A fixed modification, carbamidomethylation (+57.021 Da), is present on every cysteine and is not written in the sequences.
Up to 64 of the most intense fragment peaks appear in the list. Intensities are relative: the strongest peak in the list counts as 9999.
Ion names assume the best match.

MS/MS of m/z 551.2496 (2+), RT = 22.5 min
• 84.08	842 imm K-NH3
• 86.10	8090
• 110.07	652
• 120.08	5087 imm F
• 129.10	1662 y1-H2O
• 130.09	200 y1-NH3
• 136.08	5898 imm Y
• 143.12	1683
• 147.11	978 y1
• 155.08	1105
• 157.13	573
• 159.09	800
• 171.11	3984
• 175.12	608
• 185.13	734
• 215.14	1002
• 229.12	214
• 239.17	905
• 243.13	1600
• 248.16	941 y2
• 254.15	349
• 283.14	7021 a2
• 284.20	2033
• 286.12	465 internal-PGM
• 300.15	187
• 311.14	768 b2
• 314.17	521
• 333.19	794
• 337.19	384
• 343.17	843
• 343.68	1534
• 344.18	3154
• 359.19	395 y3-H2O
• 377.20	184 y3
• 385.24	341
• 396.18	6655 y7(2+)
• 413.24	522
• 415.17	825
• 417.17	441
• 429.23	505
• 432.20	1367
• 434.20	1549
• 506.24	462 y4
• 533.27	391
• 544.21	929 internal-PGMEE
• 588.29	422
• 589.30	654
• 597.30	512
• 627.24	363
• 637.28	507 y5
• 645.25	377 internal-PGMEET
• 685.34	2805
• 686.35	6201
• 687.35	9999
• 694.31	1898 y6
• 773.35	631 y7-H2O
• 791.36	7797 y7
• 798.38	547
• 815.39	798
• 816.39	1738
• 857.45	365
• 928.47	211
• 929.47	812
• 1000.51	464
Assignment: FYPGMEETK
How sure: confident
PTMs: none
Chemical formula: C50H72N10O16S
Calculated mass: 1100.4848 Da
Matched intensity: 41%
Bond coverage: 7 of 8
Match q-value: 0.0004
Protein match: Tripeptidyl-peptidase 2 (NEZAVI_LOCUS9684, A0A9P0HEE7)
Residues: 1153-1161
Organism: Nezara viridula
Precursor neutral mass: 1100.485 Da
Order not shown by the fragments: F1-Y2

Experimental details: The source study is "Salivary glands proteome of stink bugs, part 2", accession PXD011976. Organism(s): Nezara viridula. Sample details: material: salivary glands; sex and stage: mature female; extract: soluble protein extract, trypsin digest. Digestion protease: trypsin. MS instrument: Q Exactive Plus.